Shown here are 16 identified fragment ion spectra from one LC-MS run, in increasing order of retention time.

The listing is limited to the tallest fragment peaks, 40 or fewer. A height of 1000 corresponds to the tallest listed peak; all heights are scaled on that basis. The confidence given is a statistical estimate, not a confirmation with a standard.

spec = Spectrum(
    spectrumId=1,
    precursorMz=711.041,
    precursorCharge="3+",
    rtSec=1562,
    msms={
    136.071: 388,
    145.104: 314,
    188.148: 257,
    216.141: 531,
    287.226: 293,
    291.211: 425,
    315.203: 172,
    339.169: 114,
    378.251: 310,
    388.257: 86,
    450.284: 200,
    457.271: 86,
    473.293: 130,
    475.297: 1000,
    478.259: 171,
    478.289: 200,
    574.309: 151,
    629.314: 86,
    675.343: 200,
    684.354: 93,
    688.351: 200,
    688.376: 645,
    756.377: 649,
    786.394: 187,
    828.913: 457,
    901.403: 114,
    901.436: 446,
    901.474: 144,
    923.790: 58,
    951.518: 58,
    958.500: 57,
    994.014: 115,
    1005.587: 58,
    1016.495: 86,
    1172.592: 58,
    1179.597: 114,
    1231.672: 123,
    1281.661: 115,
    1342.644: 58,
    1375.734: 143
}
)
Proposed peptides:
1) (itraq4)-AVYYDPETGK(itraq4)EDPSK(itraq4) (0.90)
PTMs: an iTRAQ 4-plex tag on the N-terminus, an iTRAQ 4-plex tag on K10 and an iTRAQ 4-plex tag on K15; Matched intensity: 33%
Fragment matches:
a2: 287.23
y2: 378.25
a3: 450.28
b3: 478.29
y10^2: 688.38
b5: 756.38
b12^2: 828.91
y14^2: 958.50
y10: 1375.73

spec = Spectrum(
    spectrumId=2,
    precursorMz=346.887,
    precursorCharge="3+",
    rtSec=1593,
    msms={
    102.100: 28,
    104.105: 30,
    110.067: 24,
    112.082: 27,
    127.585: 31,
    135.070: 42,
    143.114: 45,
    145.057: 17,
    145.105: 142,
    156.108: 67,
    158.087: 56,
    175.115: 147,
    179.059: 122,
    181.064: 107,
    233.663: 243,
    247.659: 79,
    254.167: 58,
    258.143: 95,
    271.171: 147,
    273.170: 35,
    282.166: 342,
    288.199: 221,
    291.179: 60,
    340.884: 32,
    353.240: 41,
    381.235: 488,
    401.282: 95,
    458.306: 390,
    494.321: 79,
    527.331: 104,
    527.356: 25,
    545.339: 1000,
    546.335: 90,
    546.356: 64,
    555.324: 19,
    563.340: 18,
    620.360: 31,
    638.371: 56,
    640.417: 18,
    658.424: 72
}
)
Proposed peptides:
1) (itraq4)-HVISGILR (0.90)
2) (itraq4)-HVLSGLIR (0.05)
PTMs: an iTRAQ 4-plex tag on the N-terminus; Matched intensity: 66%
Fragment matches, taking the likeliest candidate:
int(ISG): 258.14
y5^2: 273.17
b1: 282.17
y2: 288.20
b4^2: 291.18
parent-H2O^3: 340.88
a2: 353.24
b2: 381.24
y3: 401.28
y4: 458.31
b3: 494.32
y5-H2O: 527.33
y5: 545.34
b4-H2O: 563.34
b5-H2O: 620.36
b5: 638.37
y6-H2O: 640.42
y6: 658.42

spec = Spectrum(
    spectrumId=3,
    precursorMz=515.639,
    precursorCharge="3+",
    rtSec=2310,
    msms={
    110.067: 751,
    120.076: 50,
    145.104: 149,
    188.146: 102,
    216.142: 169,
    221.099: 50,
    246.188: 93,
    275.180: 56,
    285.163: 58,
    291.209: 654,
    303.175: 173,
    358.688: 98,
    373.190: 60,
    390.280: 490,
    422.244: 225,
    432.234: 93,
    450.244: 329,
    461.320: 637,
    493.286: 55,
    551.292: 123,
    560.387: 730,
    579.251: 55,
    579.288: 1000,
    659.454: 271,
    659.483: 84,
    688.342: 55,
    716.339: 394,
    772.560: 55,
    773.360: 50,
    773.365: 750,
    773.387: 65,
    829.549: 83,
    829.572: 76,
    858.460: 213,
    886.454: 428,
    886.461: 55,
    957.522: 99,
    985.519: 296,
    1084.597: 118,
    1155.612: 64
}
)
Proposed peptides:
1) (itraq4)-ASFEHGLVVAVK(itraq4) (0.99)
PTMs: an iTRAQ 4-plex tag on the N-terminus and an iTRAQ 4-plex tag on K12; Matched intensity: 73%
Fragment matches:
b1: 216.14
a2: 275.18
b2-H2O: 285.16
b2: 303.18
y2: 390.28
a3: 422.24
b3-H2O: 432.23
b3: 450.24
y3: 461.32
a4: 551.29
y4: 560.39
b4: 579.29
y5: 659.45
b5: 716.34
b6: 773.37
y7: 829.57
a7: 858.46
b7: 886.45
a8: 957.52
b8: 985.52
b9: 1084.60
b10: 1155.61

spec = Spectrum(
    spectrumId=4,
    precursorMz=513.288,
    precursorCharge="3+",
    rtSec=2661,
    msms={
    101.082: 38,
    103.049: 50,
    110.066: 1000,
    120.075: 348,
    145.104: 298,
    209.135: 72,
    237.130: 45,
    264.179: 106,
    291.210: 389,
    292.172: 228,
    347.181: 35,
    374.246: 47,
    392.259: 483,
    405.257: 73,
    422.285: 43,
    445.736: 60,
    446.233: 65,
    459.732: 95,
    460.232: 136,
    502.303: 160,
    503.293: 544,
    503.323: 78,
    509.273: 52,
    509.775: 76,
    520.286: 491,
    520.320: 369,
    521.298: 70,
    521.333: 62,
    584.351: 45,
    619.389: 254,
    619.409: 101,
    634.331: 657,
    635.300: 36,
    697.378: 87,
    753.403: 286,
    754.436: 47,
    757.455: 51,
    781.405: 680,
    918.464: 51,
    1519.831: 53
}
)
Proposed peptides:
1) (itraq4)-FLDNFHVQTK(itraq4) at M+1 (0.90)
PTMs: an iTRAQ 4-plex tag on the N-terminus and an iTRAQ 4-plex tag on K10; Matched intensity: 63%
Fragment matches:
a1: 264.18
y1: 291.21
y2-H2O: 374.25
y2: 392.26
b2: 405.26
b6^2: 459.73
b6^2+i: 460.23
y3-H2O: 502.30
y3-NH3: 503.29
b7^2: 509.27
b7^2+i: 509.78
b3: 520.29
y3: 520.32
y4: 619.39
b4: 634.33
a5: 753.40
b5: 781.41
b6: 918.46

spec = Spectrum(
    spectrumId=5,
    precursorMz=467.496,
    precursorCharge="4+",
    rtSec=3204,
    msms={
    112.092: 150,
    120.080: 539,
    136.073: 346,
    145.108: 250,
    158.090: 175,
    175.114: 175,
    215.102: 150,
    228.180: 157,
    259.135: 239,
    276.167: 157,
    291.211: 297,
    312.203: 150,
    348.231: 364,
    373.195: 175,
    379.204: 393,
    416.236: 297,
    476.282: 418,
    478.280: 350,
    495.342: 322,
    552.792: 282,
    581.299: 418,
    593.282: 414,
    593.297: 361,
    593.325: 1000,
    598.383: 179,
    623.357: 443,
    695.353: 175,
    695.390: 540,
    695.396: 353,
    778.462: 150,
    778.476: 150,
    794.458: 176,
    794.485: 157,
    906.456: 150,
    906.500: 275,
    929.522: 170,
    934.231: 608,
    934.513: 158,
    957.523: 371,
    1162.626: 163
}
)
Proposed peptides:
1) (itraq4)-K(itraq4)YDVYM(ox)GIDVFGR (0.99)
PTMs: an iTRAQ 4-plex tag on the N-terminus, an iTRAQ 4-plex tag on K1 and oxidation on M6; Matched intensity: 36%
Fragment matches:
immonium F: 120.08
immonium Y: 136.07
whole tag: 145.11
y1-NH3: 158.09
y3: 379.20
y4: 478.28
b6^2: 552.79
b7^2: 581.30
y5: 593.30
b9^2: 695.35
b3: 695.40
b4: 794.46
b5: 957.52

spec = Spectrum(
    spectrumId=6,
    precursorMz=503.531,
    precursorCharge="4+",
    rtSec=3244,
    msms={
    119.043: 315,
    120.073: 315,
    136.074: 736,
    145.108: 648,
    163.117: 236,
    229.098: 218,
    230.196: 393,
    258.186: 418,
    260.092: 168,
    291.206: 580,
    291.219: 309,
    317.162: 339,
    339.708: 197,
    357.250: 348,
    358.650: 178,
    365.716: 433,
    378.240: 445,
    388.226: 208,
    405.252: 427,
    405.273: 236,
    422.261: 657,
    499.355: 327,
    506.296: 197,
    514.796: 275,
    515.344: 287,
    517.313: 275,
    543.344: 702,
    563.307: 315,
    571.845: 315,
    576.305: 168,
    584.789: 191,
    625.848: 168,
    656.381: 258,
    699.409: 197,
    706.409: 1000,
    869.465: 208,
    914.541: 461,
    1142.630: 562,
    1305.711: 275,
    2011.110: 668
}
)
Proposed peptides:
1) (itraq4)-LVWYYNNALGRPEK(itraq4) (0.99)
PTMs: an iTRAQ 4-plex tag on the N-terminus and an iTRAQ 4-plex tag on K14; Matched intensity: 55%
Fragment matches:
immonium Y: 136.07
whole tag: 145.11
a1: 230.20
y1: 291.22
y5^2: 365.72
y6^2: 422.26
y8-NH3^2: 506.30
y8^2: 514.80
a3: 515.34
y3: 517.31
b3: 543.34
y9-NH3^2: 563.31
y4-NH3: 656.38
b4: 706.41
b5: 869.47
y7: 914.54
y9: 1142.63
y10: 1305.71

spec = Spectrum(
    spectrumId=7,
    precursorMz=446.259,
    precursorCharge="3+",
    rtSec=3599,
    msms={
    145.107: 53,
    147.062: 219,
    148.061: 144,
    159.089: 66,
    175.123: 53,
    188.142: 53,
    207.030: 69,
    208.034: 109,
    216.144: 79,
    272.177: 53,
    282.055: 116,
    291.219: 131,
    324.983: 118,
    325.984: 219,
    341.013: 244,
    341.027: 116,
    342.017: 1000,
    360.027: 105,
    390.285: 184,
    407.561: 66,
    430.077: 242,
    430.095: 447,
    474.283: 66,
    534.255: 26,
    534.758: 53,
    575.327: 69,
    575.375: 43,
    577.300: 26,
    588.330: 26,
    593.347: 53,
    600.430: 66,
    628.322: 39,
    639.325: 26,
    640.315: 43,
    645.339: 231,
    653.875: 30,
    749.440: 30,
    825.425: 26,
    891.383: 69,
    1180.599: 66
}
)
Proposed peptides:
1) (itraq4)-AIYTVGNWIR (0.90)
PTMs: an iTRAQ 4-plex tag on the N-terminus; Matched intensity: 14%; Source protein: Gamma carbonic anhydrase 2, mitochondrial (GAMMACA2, Q9C6B3)
Fragment matches:
immonium W: 159.09
b1: 216.14
y3: 474.28
b4-H2O: 575.33
y4: 588.33
b4: 593.35
y5-NH3: 628.32
y5: 645.34
b6: 749.44

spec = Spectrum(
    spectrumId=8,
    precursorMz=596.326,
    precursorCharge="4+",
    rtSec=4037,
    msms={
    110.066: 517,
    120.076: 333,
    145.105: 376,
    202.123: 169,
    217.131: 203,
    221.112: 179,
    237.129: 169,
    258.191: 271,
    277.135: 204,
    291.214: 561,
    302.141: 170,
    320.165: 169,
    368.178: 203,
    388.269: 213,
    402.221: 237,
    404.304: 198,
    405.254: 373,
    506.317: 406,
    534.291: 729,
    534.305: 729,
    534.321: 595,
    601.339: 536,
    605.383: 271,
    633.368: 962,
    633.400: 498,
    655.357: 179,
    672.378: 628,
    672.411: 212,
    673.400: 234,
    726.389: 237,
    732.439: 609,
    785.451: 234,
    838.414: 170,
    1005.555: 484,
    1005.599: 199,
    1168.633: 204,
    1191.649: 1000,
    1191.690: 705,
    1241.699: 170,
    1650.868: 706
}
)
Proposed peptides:
1) (itraq4)-LFEVVPFTHVM(ox)HLAAQAGVR (0.90)
PTMs: an iTRAQ 4-plex tag on the N-terminus and oxidation on M11; Matched intensity: 48%
Fragment matches:
b1: 258.19
b2: 405.25
a3: 506.32
b3: 534.31
y6: 601.34
b4: 633.37
y7-NH3: 655.36
y7: 672.38
b5: 732.44
y8: 785.45
y10-CH4SO: 1005.56
y11: 1168.63
parent^2: 1191.65
y15: 1650.87

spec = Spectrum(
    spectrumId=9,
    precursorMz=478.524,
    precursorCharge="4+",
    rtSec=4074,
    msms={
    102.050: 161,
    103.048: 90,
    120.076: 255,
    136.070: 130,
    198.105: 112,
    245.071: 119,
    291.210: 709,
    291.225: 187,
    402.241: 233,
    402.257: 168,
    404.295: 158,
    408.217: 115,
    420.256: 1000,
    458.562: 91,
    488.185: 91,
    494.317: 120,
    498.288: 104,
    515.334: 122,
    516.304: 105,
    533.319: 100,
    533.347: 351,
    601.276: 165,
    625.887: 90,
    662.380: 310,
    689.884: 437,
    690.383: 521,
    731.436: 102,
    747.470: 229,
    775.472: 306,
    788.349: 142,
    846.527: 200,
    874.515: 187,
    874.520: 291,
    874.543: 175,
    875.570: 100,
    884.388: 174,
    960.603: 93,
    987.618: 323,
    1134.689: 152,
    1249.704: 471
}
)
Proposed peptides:
1) (itraq4)-RPYTLVLFDEIEK(itraq4) (0.99)
PTMs: an iTRAQ 4-plex tag on the N-terminus and an iTRAQ 4-plex tag on K13; Matched intensity: 62%
Fragment matches:
y1: 291.21
y2-H2O: 402.24
y2: 420.26
b7^2: 494.32
y3-H2O: 515.33
y3: 533.35
b4: 662.38
b10^2: 689.88
b10^2+i: 690.38
a5: 747.47
b5: 775.47
b6: 874.52
b7: 987.62
b8: 1134.69
b9: 1249.70

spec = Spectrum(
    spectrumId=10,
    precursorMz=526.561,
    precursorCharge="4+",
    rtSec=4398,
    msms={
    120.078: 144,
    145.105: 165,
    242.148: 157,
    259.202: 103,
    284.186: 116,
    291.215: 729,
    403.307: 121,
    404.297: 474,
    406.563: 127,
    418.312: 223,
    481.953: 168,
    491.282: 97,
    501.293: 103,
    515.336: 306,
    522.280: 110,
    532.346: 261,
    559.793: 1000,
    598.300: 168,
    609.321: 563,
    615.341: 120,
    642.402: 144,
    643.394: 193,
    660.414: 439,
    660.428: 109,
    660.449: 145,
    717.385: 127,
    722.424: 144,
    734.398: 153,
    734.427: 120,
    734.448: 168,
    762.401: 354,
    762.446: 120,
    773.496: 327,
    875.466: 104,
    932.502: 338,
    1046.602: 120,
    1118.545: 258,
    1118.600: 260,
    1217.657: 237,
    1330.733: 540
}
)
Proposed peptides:
1) (itraq4)-RAEGGFLGADVILQQLK(itraq4) (0.99)
PTMs: an iTRAQ 4-plex tag on the N-terminus and an iTRAQ 4-plex tag on K17; Matched intensity: 64%
Fragment matches:
b3-H2O^2: 242.15
y1: 291.22
y2: 404.30
b3: 501.29
y3-NH3: 515.34
b10^2: 559.79
b5-NH3: 598.30
b11^2: 609.32
b5: 615.34
y4-H2O: 642.40
y4-NH3: 643.39
y4: 660.41
b6: 762.40
y5: 773.50
b8: 932.50
b11: 1217.66
b12: 1330.73

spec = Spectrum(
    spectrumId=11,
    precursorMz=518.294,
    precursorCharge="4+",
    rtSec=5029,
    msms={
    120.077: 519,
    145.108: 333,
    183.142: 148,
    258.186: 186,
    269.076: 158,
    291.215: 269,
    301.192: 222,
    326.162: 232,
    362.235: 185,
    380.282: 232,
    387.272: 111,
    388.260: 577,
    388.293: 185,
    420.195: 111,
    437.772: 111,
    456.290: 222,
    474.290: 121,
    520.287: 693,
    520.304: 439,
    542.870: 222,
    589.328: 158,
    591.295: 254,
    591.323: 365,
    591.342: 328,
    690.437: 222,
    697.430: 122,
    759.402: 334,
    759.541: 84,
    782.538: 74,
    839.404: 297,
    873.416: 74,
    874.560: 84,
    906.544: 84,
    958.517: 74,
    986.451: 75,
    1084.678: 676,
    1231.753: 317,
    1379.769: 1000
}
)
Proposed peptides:
1) (itraq4)-LFDAVC(mmts)FPLDVK(itraq4)PK(itraq4) (0.99)
PTMs: an iTRAQ 4-plex tag on the N-terminus, methylthio (MMTS) blocking on C6, an iTRAQ 4-plex tag on K12 and an iTRAQ 4-plex tag on K14; Matched intensity: 35%
Fragment matches:
whole tag: 145.11
y1: 291.22
y7^3: 362.24
b3: 520.29
b4: 591.32
int(PLDVK(itraq4)): 697.43
y4: 759.54
b6: 839.40
y5: 874.56
b7: 986.45
y7: 1084.68
y8: 1231.75

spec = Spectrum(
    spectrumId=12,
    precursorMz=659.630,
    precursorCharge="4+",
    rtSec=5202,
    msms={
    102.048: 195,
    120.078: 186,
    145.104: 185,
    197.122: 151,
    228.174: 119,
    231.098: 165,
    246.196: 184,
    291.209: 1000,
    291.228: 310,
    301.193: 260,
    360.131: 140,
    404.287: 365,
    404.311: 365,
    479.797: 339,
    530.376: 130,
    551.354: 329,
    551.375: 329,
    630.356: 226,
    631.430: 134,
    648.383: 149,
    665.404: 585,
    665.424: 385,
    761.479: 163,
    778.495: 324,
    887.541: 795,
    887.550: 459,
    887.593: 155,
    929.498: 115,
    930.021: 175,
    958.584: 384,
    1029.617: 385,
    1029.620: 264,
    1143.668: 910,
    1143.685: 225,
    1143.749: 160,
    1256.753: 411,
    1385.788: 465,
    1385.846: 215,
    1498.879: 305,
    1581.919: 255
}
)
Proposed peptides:
1) (itraq4)-IK(itraq4)ELDAANLELTEELNFLK(itraq4) (0.99)
PTMs: an iTRAQ 4-plex tag on the N-terminus, an iTRAQ 4-plex tag on K2 and an iTRAQ 4-plex tag on K19; Matched intensity: 53%
Fragment matches:
immonium F: 120.08
int(TE): 231.10
b6^2: 479.80
y3: 551.38
int(K(itraq4)ELD): 630.36
a3: 631.43
y4-NH3: 648.38
y4: 665.40
y5-NH3: 761.48
y5: 778.50
b5: 887.54
b14^2: 929.50
b6: 958.58
b7: 1029.62
b8: 1143.67
b9: 1256.75
b10: 1385.79
b11: 1498.88
b12-H2O: 1581.92

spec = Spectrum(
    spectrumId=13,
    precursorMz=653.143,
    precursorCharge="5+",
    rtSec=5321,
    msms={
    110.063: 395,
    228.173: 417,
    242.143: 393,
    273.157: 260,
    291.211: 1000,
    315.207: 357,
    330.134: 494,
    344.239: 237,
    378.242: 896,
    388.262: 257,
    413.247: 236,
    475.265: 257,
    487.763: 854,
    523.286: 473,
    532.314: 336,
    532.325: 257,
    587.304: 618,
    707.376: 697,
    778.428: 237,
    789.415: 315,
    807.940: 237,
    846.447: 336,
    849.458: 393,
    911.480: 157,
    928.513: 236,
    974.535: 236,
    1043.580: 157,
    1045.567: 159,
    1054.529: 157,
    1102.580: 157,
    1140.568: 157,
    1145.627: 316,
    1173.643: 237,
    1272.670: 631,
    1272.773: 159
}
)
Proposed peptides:
1) (itraq4)-K(itraq4)DQEGQAQVLSAALQVAEEEAADVDSK(itraq4) (0.90)
PTMs: an iTRAQ 4-plex tag on the N-terminus, an iTRAQ 4-plex tag on K1 and an iTRAQ 4-plex tag on K27; Matched intensity: 55%
Fragment matches:
y1: 291.21
y2: 378.24
y3-H2O: 475.27
b6^2: 487.76
b7^2: 523.29
b2: 532.33
b8^2: 587.30
y5: 707.38
b13^2: 807.94
b5: 846.45
y7: 849.46
b15^2: 928.51
b7: 1045.57
b9: 1272.67

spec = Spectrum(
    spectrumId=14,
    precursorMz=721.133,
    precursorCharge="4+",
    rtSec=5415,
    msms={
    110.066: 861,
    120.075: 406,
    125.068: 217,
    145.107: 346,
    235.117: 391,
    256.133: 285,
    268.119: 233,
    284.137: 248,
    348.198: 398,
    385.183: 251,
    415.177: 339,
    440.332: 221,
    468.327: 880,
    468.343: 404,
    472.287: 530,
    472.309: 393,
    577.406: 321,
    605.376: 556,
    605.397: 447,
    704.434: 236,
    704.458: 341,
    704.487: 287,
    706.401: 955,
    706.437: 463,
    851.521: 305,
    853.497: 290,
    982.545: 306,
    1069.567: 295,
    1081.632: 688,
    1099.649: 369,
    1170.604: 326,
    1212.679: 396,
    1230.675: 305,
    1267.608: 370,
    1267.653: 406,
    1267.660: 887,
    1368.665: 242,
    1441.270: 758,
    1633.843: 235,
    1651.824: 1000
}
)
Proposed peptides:
1) (itraq4)-IPIHVFFTMPWTPTSEFPHPLSR (0.99)
PTMs: an iTRAQ 4-plex tag on the N-terminus; Matched intensity: 49%
Fragment matches:
int(PH): 235.12
int(MPW): 415.18
a3: 440.33
b3: 468.33
y4: 472.29
b4: 605.40
b5: 704.46
y6: 706.40
b6: 851.52
b8-H2O: 1081.63
b8: 1099.65
y10: 1170.60
b9-H2O: 1212.68
b9: 1230.68
y11: 1267.65
y12: 1368.67
y14-H2O: 1633.84
y14: 1651.82

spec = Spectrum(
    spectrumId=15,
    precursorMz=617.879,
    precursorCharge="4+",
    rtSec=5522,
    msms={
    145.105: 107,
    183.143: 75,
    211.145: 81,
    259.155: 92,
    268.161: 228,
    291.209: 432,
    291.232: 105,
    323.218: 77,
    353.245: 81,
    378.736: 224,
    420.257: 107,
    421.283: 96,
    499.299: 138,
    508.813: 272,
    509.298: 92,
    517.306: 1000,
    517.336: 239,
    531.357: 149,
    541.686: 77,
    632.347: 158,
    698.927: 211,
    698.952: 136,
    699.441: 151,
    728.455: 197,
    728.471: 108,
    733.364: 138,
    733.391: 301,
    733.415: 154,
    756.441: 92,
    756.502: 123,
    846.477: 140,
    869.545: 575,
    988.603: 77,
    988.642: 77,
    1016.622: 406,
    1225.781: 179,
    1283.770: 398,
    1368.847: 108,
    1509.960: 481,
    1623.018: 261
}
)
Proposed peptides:
1) (itraq4)-K(itraq4)NPQLFPLGLLLITDPEK(itraq4) (0.99)
PTMs: an iTRAQ 4-plex tag on the N-terminus, an iTRAQ 4-plex tag on K1 and an iTRAQ 4-plex tag on K18; Matched intensity: 61%
Fragment matches:
int(PL): 211.15
y3^2: 259.16
b4^2: 378.74
y2: 420.26
y3-H2O: 499.30
b6^2: 508.81
y3: 517.31
b2: 531.36
y4: 632.35
b10^2: 698.93
y5: 733.39
y6: 846.48
b5: 869.55
b6: 1016.62
b9: 1283.77
b11: 1509.96
b12: 1623.02

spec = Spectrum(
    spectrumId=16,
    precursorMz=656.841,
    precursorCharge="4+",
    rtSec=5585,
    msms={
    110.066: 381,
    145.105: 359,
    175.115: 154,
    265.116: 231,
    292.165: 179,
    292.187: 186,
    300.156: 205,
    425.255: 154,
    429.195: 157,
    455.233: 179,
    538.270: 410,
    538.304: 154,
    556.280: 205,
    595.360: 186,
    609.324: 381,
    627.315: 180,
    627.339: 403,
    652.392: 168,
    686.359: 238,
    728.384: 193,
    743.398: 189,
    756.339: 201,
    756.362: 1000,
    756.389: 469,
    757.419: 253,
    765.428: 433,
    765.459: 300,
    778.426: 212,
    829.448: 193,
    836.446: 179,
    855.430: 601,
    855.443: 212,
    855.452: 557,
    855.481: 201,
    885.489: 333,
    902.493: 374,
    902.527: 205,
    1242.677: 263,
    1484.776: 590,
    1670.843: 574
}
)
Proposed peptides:
1) (itraq4)-FYTAEVVDALEYIHSM(ox)GLIHR (0.99)
PTMs: an iTRAQ 4-plex tag on the N-terminus and oxidation on M16; Matched intensity: 42%
Fragment matches:
y1: 175.12
y3: 425.26
int(DALE): 429.20
b2: 455.23
b3-H2O: 538.27
b3: 556.28
y5: 595.36
b4-H2O: 609.32
b4: 627.32
b5: 756.36
y7-CH4SO: 765.43
y7: 829.45
b6: 855.44
y12: 1484.78
y14: 1670.84

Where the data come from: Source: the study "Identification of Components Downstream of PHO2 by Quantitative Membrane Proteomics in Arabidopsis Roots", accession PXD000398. Organism(s): Arabidopsis thaliana. The study searched for proteins downstream of the ubiquitin-conjugating enzyme PHO2 in Arabidopsis roots. It used iTRAQ-labelled quantitative membrane proteomics, comparing wild type and the pho2 mutant under two phosphate growth conditions, with SCX-fractionated replicate sets. Experimental condition: material: root; fraction: SCX fraction 48. Proteins were proteolysed with trypsin. Which instrument? TripleTOF 5600.